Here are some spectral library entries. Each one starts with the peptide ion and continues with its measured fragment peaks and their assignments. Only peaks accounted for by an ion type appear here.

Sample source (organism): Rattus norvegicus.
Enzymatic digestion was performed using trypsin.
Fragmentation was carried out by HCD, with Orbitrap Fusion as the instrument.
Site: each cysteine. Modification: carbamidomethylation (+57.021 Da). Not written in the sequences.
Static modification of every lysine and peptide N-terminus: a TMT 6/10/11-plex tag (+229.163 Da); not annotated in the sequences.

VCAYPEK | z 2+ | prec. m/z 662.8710
    136.075;3 = immonium Y
    204.080;6 = int(CA-28)
    227.102;2 = int(PE)
    230.170;100 = tag ion
    232.075;7 = int(CA)
    301.244;28 = a(1)
    329.239;27 = b(1)
    376.276;35 = y(1)
    395.138;5 = int(CAY)
    461.275;12 = a(2)
    489.270;46 = b(2)
    505.319;7 = y(2)
    532.312;27 = a(3)
    560.307;48 = b(3)
    584.362;2 = y(3)-18
    602.372;81 = y(3)
    695.376;27 = a(4)
    723.371;33 = b(4)
    765.435;17 = y(4)
    836.472;6 = y(5)
    921.470;2 = a(6)
    949.466;4 = b(6)
    996.503;12 = y(6)
Match confidence: confident

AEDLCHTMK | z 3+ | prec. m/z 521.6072
    133.043;10 = immonium C(cam)
    230.170;50 = tag ion
    239.114;5 = int(HT)
    273.212;7 = a(1)
    298.097;6 = int(CH)
    301.207;7 = b(1)
    364.211;12 = y(4)-18^2+
    373.219;36 = y(4)^2+
    376.276;49 = y(1)
    430.250;10 = b(2)
    507.317;38 = y(2)
    515.604;10 = p-18^3+
    519.748;5 = b(7)-18^2+
    545.277;100 = b(3)
    608.364;48 = y(3)
    658.361;35 = b(4)
    745.423;10 = y(4)
    790.397;25 = a(5)
    818.392;33 = b(5)
Match confidence: confident

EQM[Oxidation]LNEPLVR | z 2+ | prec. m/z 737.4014
    158.092;12 = y(1)-17
    175.119;69 = y(1)
    230.170;100 = tag ion
    257.161;17 = y(2)-17
    310.213;8 = int(PLV)
    331.218;32 = a(1)
    359.213;54 = b(1)
    459.277;21 = a(2)
    467.298;25 = y(4)-17
    484.324;100 = y(4)
    487.272;35 = b(2)
    570.309;34 = b(3)-64
    634.308;8 = b(3)
    683.392;24 = b(4)-64
    705.401;100 = p-64^2+
    727.409;11 = y(6)
    797.436;33 = b(5)-64
    840.493;13 = y(7)
    923.529;16 = y(8)-64
    926.478;40 = b(6)-64
    1051.588;25 = y(9)-64
    1136.612;8 = b(8)-64
Match confidence: confident

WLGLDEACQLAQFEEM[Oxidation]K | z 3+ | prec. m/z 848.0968
    120.081;25 = immonium F
    133.043;21 = immonium C(cam)
    230.171;96 = tag ion
    245.078;26 = int(DE)
    289.098;29 = int(CQ)
    376.278;63 = y(1)
    416.251;40 = b(1)
    459.314;37 = y(2)-64
    523.314;11 = y(2)
    529.336;33 = b(2)
    586.358;50 = b(3)
    588.358;45 = y(3)-64
    652.357;16 = y(3)
    699.442;68 = b(4)
    717.401;50 = y(4)-64
    781.397;14 = y(4)
    814.470;100 = b(5)
    864.469;44 = y(5)-64
    915.515;16 = a(6)
    928.468;14 = y(5)
    943.512;96 = b(6)
    992.529;15 = y(6)-64
    1007.471;12 = y(15)^2+
    1014.548;81 = b(7)
    1063.566;28 = y(7)-64
    1146.584;14 = a(8)
    1174.580;22 = b(8)
    1302.639;13 = b(9)
Match confidence: confident